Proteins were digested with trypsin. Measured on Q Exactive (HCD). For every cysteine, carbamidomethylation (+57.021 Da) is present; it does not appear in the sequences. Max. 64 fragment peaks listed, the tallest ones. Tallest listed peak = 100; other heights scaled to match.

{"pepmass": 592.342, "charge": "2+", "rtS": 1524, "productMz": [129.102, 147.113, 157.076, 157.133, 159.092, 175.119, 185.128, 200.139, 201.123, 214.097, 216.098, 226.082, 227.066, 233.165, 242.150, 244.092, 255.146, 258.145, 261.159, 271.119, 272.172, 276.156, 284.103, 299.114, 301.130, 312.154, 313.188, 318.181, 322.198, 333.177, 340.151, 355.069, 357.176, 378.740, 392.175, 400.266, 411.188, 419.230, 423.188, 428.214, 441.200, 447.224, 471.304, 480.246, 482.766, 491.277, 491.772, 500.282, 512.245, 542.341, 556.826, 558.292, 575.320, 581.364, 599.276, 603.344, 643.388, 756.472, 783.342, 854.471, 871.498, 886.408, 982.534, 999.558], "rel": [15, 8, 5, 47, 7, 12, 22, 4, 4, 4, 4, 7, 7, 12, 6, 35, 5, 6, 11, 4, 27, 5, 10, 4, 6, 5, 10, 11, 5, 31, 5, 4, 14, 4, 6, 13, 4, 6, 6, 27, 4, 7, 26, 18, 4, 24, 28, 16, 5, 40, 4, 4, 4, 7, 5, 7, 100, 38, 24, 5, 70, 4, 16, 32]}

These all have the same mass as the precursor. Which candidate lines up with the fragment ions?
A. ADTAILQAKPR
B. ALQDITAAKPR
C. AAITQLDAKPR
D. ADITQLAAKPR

B. Number of matched b and y ions: 5 for A, 16 for B, 5 for C and 6 for D.

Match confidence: 99%
Fragment annotation: 157.133 = a2, 175.119 = y1, 185.128 = b2, 200.139 = int AK, 216.098 = int QD-CO, 242.150 = int LQ, 244.092 = int QD, 255.146 = y2-NH3, 272.172 = y2, 313.188 = b3, 322.198 = y6^2, 357.176 = int LQD, 378.740 = y7^2, 400.266 = y3, 411.188 = b4-NH3, 428.214 = b4, 471.304 = y4, 491.277 = y9-H2O^2, 491.772 = y9-NH3^2, 500.282 = y9^2, 542.341 = y5, 556.826 = y10^2, 643.388 = y6, 756.472 = y7, 854.471 = y8-NH3, 871.498 = y8, 982.534 = y9-NH3, 999.558 = y9